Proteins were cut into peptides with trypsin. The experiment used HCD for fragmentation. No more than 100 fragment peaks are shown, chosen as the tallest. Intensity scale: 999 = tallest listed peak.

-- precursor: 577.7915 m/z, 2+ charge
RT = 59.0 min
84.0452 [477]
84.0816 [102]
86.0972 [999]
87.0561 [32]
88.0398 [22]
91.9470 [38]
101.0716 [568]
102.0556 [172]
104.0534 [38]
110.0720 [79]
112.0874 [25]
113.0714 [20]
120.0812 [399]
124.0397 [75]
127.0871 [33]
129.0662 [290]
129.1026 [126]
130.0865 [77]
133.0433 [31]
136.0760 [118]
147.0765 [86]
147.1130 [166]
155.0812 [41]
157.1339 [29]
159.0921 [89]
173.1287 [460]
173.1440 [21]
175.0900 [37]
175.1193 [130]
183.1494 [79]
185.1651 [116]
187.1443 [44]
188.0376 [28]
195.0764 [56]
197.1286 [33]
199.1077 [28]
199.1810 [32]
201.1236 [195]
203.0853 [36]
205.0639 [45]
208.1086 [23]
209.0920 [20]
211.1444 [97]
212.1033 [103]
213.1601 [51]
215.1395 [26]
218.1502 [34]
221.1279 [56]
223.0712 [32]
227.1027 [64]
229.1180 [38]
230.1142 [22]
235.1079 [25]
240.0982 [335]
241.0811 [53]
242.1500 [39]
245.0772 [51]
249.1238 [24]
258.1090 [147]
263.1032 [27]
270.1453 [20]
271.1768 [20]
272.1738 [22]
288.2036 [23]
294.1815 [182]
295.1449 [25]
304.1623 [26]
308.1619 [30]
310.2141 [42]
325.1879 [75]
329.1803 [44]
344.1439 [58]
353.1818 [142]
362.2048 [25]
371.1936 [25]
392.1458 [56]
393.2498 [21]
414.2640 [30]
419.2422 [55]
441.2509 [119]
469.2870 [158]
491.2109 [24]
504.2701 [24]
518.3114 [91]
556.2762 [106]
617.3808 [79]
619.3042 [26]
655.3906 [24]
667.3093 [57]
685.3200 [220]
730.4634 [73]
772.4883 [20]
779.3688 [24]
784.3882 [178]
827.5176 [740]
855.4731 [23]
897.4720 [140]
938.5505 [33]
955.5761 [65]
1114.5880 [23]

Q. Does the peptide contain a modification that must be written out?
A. Negative.

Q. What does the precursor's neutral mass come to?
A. 1153.568 Da. Working: subtract the proton mass 1.00728 from the m/z, then multiply by 2.

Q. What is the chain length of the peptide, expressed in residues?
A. The peptide is 9 residues long.

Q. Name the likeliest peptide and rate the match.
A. EQLVEDFFK (0.99)

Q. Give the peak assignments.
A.
| m/z | ion |
|---|---|
| 147.1130 | y1 |
| 294.1815 | y2 |
| 441.2509 | y3 |
| 556.2762 | y4 |
| 685.3200 | y5 |
| 784.3882 | y6 |
| 897.4720 | y7 |
| 258.1090 | b2 |
| 371.1936 | b3 |
| 129.1026 | y1-H2O |
| 130.0865 | y1-NH3 |
| 667.3093 | y5-H2O |
| 240.0982 | b2-H2O |
| 241.0811 | b2-NH3 |
| 353.1818 | b3-H2O |
| 102.0556 | a1 |
| 230.1142 | a2 |
| 344.1439 | internal-VED |
| 392.1458 | internal-EDF |
| 491.2109 | internal-VEDF |
| 84.0452 | Imm-E-H2O |
| 84.0816 | Imm-K-NH3 |
| 86.0972 | Imm-L/I |
| 88.0398 | Imm-D |
| 101.0716 | Imm-Q |
| 120.0812 | Imm-F |

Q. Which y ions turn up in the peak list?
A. y1, y2, y3, y4, y5, y6 and y7.

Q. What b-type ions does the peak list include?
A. b2 and b3.

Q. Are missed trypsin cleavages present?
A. Missed cleavages: none.

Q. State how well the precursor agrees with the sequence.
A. The calculated m/z equals 577.7900; accordingly, the error equals +2.5 ppm.